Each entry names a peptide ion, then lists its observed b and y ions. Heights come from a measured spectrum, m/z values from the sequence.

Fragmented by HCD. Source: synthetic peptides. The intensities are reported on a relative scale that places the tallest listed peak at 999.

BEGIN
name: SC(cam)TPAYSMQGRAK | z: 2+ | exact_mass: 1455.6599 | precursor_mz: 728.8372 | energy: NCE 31
MZ,INTENSITY,assignment
147.113,23,y1
218.150,12,y2
248.070,303,b2
345.689,8,y6^2+
349.118,145,b3
374.251,8,y3
431.272,84,y4
446.170,9,b4
470.737,51,y8^2+
506.256,29,y9^2+
517.208,35,b5
554.782,730,y10^2+
559.331,81,y5
605.306,232,y11^2+
680.271,24,b6
685.321,23,y12^2+
690.372,107,y6
777.404,370,y7
940.467,305,y8
1011.504,148,y9
1108.557,999,y10
1209.604,154,y11
END

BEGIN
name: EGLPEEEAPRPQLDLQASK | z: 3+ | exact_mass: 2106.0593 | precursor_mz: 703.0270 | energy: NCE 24
MZ,INTENSITY,assignment
147.113,9,y1
187.071,207,b2
234.145,12,y2
300.155,116,b3
305.182,8,y3
397.208,5,b4
433.241,5,y4
500.277,3,y9^2+
526.251,6,b5
546.325,25,y5
578.328,8,y10^2+
626.854,161,y11^2+
655.293,6,b6
661.352,4,y6
662.373,131,y12^2+
726.894,142,y13^2+
784.336,5,b7
791.415,217,y14^2+
837.920,3,b15^2+
855.373,6,b8
855.936,118,y15^2+
904.463,999,y16^2+
961.005,8,y17^2+
989.516,7,y18^2+
999.547,7,y9
1252.701,2,y11
END

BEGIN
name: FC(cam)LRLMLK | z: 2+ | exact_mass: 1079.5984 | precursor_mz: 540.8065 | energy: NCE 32
MZ,INTENSITY,assignment
147.113,753,y1
260.197,343,y2
289.149,12,b4^2+
308.106,179,b2
345.691,66,b5^2+
387.257,7,y6^2+
391.237,68,y3
411.212,102,b6^2+
421.190,11,b3
467.272,267,y7^2+
504.321,38,y4
577.292,148,b4
660.423,125,y5
690.376,257,b5
773.507,549,y6
821.416,984,b6
933.537,384,y7
934.500,999,b7
END

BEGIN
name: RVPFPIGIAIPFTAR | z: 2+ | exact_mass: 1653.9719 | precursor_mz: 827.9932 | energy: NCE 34
MZ,INTENSITY,assignment
175.119,952,y1
246.156,127,y2
256.177,497,b2
347.204,81,y3
384.232,80,b7^2+
440.774,127,b8^2+
476.292,140,b9^2+
494.272,32,y4
500.298,171,b4
532.834,39,b10^2+
578.348,98,y11^2+
591.325,382,y5
704.409,97,y6
710.435,60,b6
749.943,33,y14^2+
767.456,239,b7
775.446,205,y7
880.540,78,b8
888.530,41,y8
945.552,345,y9
951.577,396,b9
1058.636,84,y10
1064.661,743,b10
1155.688,574,y11
1302.757,99,y12
1308.783,70,b12
1399.810,999,y13
1409.830,82,b13
1480.867,148,b14
1498.878,297,y14
END

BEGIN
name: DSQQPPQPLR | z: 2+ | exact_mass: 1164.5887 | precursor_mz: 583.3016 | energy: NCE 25
MZ,INTENSITY,assignment
175.119,28,y1
203.066,38,b2
288.203,4,y2
305.687,11,y5^2+
331.125,86,b3
354.214,165,y6^2+
385.256,186,y3
418.243,11,y7^2+
459.183,196,b4
482.272,21,y8^2+
513.314,9,y4
525.788,4,y9^2+
556.236,17,b5
610.367,85,y5
653.289,4,b6
707.420,999,y6
781.348,31,b7
835.478,102,y7
963.537,5,y8
991.484,3,b9
END